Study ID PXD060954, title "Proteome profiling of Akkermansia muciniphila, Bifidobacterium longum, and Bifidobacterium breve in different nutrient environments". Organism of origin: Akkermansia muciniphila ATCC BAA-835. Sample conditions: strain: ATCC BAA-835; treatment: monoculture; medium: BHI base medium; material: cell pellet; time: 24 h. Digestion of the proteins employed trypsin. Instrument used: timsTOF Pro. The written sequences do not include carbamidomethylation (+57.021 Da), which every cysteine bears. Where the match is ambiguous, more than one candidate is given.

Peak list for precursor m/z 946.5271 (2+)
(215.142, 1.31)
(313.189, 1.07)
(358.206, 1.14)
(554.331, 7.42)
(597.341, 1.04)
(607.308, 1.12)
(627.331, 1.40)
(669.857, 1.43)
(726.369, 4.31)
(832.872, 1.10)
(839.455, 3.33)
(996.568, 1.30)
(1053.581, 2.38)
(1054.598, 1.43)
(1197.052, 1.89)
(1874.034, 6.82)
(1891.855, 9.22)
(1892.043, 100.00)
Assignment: TITATHTLGTVELPVNPK - strong, 90%
Chemical formula: C84H142N22O27
Calculated mass: 1891.0415 Da
Share of listed intensity explained: 84%
Protein match: Periplasmic binding protein (Amuc_1928, B2UNM5)
Residues: 27-44
Organism: Akkermansia muciniphila
Order not fixed by the main ion series: T1-I2, T3-T7, T10-L13, P14-V15, N16-K18
Annotated peaks:
(215.142, 1.31) "b2"
(313.189, 1.07) "n/a"
(358.206, 1.14) "y3"
(554.331, 7.42) "y5"
(597.341, 1.04) "n/a"
(607.308, 1.12) "b6-H2O"
(627.331, 1.40) "n/a"
(669.857, 1.43) "b13²⁺"
(726.369, 4.31) "b7"
(832.872, 1.10) "n/a"
(839.455, 3.33) "b8"
(996.568, 1.30) "y9"
(1053.581, 2.38) "y10"
(1054.598, 1.43) "n/a"
(1197.052, 1.89) "n/a"
(1874.034, 6.82) "n/a"
(1891.855, 9.22) "n/a"
(1892.043, 100.00) "precursor"